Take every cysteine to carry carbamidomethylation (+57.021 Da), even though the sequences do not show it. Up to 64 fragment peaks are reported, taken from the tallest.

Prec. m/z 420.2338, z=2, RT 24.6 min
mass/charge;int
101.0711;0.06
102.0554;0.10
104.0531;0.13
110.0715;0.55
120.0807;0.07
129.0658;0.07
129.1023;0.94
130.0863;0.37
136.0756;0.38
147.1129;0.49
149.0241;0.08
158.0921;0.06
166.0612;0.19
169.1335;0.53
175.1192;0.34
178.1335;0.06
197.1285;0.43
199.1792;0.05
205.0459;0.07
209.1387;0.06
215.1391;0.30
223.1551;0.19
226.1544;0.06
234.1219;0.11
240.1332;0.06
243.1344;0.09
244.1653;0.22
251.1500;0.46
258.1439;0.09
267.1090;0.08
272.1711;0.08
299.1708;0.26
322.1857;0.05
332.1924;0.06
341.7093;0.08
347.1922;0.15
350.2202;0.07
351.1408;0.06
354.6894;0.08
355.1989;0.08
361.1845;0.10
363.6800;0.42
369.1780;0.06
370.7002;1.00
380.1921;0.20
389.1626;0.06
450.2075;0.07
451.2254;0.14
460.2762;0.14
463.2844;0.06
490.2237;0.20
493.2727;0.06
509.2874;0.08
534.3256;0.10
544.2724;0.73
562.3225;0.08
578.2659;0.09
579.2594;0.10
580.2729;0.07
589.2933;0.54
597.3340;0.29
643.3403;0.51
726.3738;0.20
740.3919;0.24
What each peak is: -
Sequence: no peptide assigned

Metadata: Sample organism: Mus musculus. Experimental condition: genotype: wild type; material: heart; extract: integral membrane fraction (carbonate-extracted); time: adult. The sample was digested using trypsin.